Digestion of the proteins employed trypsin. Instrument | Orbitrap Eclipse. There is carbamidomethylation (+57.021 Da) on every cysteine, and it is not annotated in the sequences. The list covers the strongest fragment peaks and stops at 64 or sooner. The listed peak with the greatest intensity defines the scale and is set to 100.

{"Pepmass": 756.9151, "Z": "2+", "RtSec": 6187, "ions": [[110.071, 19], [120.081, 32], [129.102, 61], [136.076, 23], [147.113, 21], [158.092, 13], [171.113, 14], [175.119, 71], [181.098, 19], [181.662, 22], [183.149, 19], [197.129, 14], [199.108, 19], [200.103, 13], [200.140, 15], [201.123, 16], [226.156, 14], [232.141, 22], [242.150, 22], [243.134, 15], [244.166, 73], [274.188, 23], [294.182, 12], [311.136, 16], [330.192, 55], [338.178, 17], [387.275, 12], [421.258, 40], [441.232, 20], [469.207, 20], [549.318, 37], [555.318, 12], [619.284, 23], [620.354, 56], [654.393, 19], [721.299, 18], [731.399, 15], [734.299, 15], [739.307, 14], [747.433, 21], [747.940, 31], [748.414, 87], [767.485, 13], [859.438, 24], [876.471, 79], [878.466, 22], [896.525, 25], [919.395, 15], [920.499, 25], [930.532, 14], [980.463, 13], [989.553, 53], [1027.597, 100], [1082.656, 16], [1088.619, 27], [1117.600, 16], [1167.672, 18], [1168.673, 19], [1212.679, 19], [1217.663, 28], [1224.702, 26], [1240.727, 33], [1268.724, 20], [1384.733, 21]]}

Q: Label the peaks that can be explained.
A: y9 1027.597, y1 175.119, y2 274.188, y13 1384.733, b5-NH3 469.207, y11 1212.679, y8 930.532, y1-NH3 158.092, y3 387.275

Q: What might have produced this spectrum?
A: KGDNAPMAVIELVR - secure
Likely interfering peptide: AAMGYTGSPTIEVLQQAQFVR (3+), giving y3 421.258, y4 549.318, y5 620.354, b8 739.307, y6 748.414, y7 876.471, y8 989.553, y9 1088.619, y10 1217.663